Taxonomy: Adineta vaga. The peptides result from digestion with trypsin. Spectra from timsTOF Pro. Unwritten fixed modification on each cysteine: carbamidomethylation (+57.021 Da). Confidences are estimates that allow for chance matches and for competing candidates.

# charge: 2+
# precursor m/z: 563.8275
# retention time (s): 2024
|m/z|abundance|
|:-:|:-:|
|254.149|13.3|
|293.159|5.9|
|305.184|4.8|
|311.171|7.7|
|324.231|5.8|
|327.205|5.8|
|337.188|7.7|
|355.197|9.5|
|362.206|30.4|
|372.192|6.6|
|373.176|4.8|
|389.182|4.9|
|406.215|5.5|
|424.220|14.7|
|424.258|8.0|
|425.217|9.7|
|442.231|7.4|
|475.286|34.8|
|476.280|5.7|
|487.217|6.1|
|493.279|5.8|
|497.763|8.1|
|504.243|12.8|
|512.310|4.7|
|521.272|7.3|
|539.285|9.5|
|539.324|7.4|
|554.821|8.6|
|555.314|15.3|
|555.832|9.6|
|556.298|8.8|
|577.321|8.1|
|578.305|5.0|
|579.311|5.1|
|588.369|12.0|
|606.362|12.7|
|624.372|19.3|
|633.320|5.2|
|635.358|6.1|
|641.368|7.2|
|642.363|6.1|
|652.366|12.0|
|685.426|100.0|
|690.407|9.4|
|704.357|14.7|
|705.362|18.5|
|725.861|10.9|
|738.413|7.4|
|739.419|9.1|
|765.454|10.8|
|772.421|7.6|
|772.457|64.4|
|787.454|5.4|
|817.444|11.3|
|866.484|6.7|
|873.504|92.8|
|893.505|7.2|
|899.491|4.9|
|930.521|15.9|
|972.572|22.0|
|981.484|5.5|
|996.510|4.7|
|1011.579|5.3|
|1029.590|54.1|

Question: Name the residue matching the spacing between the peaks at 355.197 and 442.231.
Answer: With a residue mass of 87.032, serine (S) matches the gap of 87.034.

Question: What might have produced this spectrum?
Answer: PGVTSPIIGASK
Confidence: firm, 99%

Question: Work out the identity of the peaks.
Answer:
305.184  y3
362.206  y4
475.286  y5
588.369  y6
685.426  y7
772.457  y8
873.504  y9
972.572  y10
1029.590  y11
254.149  b3
355.197  b4
442.231  b5
539.285  b6
652.366  b7
765.454  b8
893.505  b10
1011.579  y11-H2O
337.188  b4-H2O
424.220  b5-H2O
521.272  b6-H2O
327.205  a4
624.372  a7
554.821  prec-H2O++
555.314  prec-NH3++
324.231  int. PII

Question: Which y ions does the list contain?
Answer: y3, y4, y5, y6, y7, y8, y9, y10 and y11.

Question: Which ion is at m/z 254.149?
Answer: mz=254.149; ion=b3; description=the first 3 residues (PGV), charge 1+

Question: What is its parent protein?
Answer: NADP-dependent oxidoreductase domain-containing protein (OKA104_LOCUS33577, A0A814P1V1, Adineta steineri), residues 269 to 280.

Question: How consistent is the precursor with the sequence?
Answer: We calculate m/z 563.8270, so the error is +1.0 ppm.